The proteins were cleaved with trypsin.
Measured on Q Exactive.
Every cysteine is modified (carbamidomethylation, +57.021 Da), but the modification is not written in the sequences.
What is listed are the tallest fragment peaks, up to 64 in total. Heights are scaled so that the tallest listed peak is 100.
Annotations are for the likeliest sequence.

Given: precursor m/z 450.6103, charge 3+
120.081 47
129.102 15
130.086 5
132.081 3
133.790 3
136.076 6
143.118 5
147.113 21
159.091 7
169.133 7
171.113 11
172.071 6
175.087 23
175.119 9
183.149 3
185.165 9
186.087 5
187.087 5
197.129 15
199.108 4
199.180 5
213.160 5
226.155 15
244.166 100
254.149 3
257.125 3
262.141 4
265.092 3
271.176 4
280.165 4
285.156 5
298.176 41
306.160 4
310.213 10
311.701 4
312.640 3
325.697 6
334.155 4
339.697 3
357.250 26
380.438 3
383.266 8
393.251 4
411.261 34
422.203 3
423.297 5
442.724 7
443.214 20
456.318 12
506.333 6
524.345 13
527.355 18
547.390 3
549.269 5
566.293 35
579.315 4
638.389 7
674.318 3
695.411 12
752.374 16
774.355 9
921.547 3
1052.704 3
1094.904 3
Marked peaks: 147.113 y1 | 244.166 y2 | 357.250 y3 | 456.318 y4 | 527.355 y5 | 199.108 b2 | 298.176 b3 | 411.261 b4 | 524.345 b5 | 638.389 b6 | 695.411 b7 | 129.102 y1-18 | 130.086 y1-17 | 226.155 y2-18 | 280.165 b3-18 | 393.251 b4-18 | 506.333 b5-18 | 171.113 a2 | 383.266 a4 | 169.133 int(PV-28) | 172.071 int(NG) | 185.165 int(VI-28) | 186.087 int(GQ) | 197.129 int(PV) | 213.160 int(VI) | 257.125 int(GQA) | 285.156 int(LNG) | 310.213 int(PVI) | 423.297 int(PVIL)
Best hit: TPVILNGQAVLPK (99%)
Monoisotopic mass: 1348.8078 Da | Error: +0.9 ppm | Order not shown by the fragments: T1-P2